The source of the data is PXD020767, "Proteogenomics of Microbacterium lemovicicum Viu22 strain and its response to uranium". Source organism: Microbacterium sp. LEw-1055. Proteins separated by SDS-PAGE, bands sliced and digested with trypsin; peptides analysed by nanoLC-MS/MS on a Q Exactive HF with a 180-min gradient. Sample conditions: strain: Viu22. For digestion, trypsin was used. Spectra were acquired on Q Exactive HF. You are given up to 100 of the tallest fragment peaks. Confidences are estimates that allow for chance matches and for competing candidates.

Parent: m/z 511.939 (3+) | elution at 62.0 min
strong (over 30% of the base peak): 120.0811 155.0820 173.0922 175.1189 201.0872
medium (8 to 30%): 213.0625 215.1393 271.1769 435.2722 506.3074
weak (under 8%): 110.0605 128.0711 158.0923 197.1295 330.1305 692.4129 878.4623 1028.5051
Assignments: y1 (175.1189); y3 (435.2722); y4 (506.3074); y6 (692.4129); y8 (878.4623); b2 (201.0872); b3 (330.1305); b10 (1028.5051); y1-NH3 (158.0923); y2-NH3 (271.1769); a2 (173.0922); F immonium (120.0811)
Putative IDs:
1. AEELGRGESVAFLR - confident
Mods: none | Chemical formula: C66H108N20O22 | Theoretical neutral mass: 1532.7947 Da | Intensity explained: 81% | Cleavages seen: 7 of 13 | Residues the ladder does not order: A1-E2, L4-R6, G7-E8, S9-V10, F12-L13